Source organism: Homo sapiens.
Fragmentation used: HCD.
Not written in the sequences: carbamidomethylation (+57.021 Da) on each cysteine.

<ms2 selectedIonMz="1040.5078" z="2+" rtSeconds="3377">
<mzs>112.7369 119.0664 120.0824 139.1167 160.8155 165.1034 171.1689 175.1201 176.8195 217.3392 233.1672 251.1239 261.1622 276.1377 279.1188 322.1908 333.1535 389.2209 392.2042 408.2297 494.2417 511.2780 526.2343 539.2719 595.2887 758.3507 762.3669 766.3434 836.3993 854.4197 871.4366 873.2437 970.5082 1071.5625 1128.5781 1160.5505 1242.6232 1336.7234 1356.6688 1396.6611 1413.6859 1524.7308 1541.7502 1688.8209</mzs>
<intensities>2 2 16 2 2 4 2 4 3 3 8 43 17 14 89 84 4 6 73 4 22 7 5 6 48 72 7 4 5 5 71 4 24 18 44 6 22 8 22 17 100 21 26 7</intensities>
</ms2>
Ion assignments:
y(13)	1413.6859
b(2)	279.1188
y(2)	322.1908
b(3)	392.2042
y(6)	758.3507
y(7)	871.4366
y(5)	595.2887
y(10)	1128.5781
a(2)	251.1239
y(14)	1541.7502
y(8)	970.5082
y(11)	1242.6232
y(4)	494.2417
y(12)	1356.6688
y(14)-NH3	1524.7308
y(9)	1071.5625
y(13)-NH3	1396.6611
int(FL)	261.1622
immonium F	120.0824
int(FQ)	276.1377
int(FL-CO)	233.1672
y(14)-H2O++	762.3669
y(15)	1688.8209
a(4)	511.2780
b(4)	539.2719
int(LFQ)	389.2209
y(7)-NH3	854.4197
y(15)-NH3++	836.3993
y(1)	175.1201
int(FLF)	408.2297
Putative peptide: MFLFQGNNGTVLYTGDFR
How sure: secure, 99%
Mods: none
Matched intensity: 94%
Bond coverage: 15 of 17
Observed mass: 2079.001 Da
Residues the ladder does not order: M1-F2, G15-D16